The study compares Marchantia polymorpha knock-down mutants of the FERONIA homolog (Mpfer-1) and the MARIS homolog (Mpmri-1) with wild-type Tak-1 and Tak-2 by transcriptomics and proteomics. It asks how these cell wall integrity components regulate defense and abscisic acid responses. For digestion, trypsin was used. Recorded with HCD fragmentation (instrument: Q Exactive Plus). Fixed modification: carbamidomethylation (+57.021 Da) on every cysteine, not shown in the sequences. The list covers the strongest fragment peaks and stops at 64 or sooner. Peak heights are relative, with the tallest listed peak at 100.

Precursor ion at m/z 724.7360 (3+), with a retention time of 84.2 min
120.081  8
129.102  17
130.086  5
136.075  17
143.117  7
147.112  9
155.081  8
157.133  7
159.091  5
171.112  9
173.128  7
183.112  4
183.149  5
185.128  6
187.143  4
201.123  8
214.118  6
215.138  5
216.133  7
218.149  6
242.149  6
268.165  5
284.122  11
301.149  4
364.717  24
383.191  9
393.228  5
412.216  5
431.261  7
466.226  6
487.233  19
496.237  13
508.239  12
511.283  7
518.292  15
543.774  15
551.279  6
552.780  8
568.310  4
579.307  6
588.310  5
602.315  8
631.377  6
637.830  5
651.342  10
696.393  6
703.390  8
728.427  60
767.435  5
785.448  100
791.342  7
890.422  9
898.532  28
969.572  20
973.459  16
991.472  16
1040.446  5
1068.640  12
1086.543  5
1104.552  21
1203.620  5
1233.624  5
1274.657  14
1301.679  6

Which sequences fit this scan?
SKEYPGEVTIVALGPLSNVAK
Confidence: 0.99
Also possible: nothing close

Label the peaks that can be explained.
147.112 → y1
218.149 → y2
431.261 → y4
518.292 → y5
631.377 → y6
728.427 → y7
364.717 → y7^2
785.448 → y8
393.228 → y8^2
898.532 → y9
969.572 → y10
1068.640 → y11
216.133 → b2
508.239 → b4
890.422 → b8
991.472 → b9
496.237 → b9^2
1104.552 → b10
552.780 → b10^2
1203.620 → b11
602.315 → b11^2
1274.657 → b12
637.830 → b12^2
129.102 → y1-H2O
130.086 → y1-NH3
201.123 → y2-NH3
767.435 → y8-H2O
973.459 → b9-H2O
487.233 → b9-H2O^2
1086.543 → b10-H2O
543.774 → b10-H2O^2
143.117 → int VA-CO
155.081 → int PG
157.133 → int AL-CO
171.112 → int VA
185.128 → int AL
187.143 → int TI-CO
214.118 → int NV
215.138 → int TI
242.149 → int ALG
268.165 → int LGP
284.122 → int PGE
301.149 → int SNV
383.191 → int PGEV
412.216 → int PLSN
511.283 → int PLSNV
136.075 → imm Y

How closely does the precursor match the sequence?
Error +1.1 ppm vs. calculated m/z 724.7352.

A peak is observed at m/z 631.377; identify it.
Peak at m/z 631.377, assigned y6: the last 6 residues (LSNVAK), charge 1+.

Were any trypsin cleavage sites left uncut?
1, C-terminal to K2.

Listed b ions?
b2, b4, b8, b9, b10, b11 and b12.